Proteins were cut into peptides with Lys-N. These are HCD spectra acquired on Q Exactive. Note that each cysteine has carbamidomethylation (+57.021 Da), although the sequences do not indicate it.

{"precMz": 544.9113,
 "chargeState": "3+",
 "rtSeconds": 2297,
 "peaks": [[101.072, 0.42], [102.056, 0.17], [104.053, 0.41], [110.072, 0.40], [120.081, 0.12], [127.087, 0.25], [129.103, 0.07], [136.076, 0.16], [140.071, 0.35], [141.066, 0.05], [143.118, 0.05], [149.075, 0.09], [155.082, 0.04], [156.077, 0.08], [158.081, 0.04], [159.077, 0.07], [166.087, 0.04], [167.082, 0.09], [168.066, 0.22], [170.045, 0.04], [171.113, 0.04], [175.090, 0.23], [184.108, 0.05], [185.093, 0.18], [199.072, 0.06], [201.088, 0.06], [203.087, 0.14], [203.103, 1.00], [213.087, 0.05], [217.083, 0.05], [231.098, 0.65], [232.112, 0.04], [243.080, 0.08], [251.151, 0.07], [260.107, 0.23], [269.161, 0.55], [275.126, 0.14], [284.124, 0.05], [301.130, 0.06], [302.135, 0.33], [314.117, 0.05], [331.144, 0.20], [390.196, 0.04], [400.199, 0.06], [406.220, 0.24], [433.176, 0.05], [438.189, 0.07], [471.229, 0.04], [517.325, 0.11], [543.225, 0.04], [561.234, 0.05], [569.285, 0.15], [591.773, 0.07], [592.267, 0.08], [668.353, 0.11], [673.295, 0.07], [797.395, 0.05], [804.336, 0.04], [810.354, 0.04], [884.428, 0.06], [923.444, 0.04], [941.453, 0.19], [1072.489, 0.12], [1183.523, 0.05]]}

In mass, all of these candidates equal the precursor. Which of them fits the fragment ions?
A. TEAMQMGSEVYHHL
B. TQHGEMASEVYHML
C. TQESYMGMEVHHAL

Answer A: TEAMQMGSEVYHHL. Matched b and y ions per candidate: 13 for A, 1 for B and 0 for C.

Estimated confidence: 99%
Peaks accounted for:
m/z 101.072: imm(Q)
m/z 102.056: imm(E)
m/z 104.053: imm(M)
m/z 110.072: imm(H)
m/z 136.076: imm(Y)
m/z 175.090: int(AM-CO)
m/z 199.072: int(SE-H2O)
m/z 201.088: int(EA)
m/z 203.087: int(AM)
m/z 203.103: a2
m/z 213.087: b2-H2O
m/z 217.083: int(SE)
m/z 231.098: b2
m/z 232.112: int(MQ-CO)
m/z 251.151: y2-H2O
m/z 260.107: int(MQ)
m/z 269.161: y2
m/z 275.126: int(HH)
m/z 284.124: b3-H2O
m/z 301.130: int(YH)
m/z 302.135: b3
m/z 331.144: int(AMQ)
m/z 390.196: y6-H2O^2
m/z 400.199: int(VYH)
m/z 406.220: y3
m/z 433.176: b4
m/z 438.189: int(YHH)
m/z 471.229: y8^2
m/z 543.225: b5-H2O
m/z 561.234: b5
m/z 569.285: y4
m/z 591.773: y10-H2O^2
m/z 592.267: y10-NH3^2
m/z 668.353: y5
m/z 797.395: y6
m/z 884.428: y7
m/z 923.444: y8-H2O
m/z 941.453: y8
m/z 1072.489: y9
m/z 1183.523: y10-NH3